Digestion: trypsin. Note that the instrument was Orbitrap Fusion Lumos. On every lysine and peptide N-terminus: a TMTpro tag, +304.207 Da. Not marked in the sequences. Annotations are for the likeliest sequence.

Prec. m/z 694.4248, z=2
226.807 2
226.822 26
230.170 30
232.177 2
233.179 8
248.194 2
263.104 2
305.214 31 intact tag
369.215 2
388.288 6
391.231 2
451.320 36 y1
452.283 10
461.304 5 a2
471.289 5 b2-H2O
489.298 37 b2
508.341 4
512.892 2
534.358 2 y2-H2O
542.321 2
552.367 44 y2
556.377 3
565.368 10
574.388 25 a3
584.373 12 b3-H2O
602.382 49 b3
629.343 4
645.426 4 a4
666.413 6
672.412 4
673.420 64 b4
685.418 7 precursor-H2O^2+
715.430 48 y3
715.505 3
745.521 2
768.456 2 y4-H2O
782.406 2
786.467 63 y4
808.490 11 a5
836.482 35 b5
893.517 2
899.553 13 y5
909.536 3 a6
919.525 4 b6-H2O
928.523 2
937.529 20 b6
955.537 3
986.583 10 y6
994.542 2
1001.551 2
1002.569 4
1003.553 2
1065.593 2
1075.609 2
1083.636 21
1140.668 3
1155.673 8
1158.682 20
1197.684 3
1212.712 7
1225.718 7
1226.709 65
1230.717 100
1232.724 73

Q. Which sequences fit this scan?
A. PSIAYTK, 99%

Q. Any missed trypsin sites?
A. None were missed.

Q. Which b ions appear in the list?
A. b2, b3, b4, b5 and b6.

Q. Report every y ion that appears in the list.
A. y1, y2, y3, y4, y5 and y6.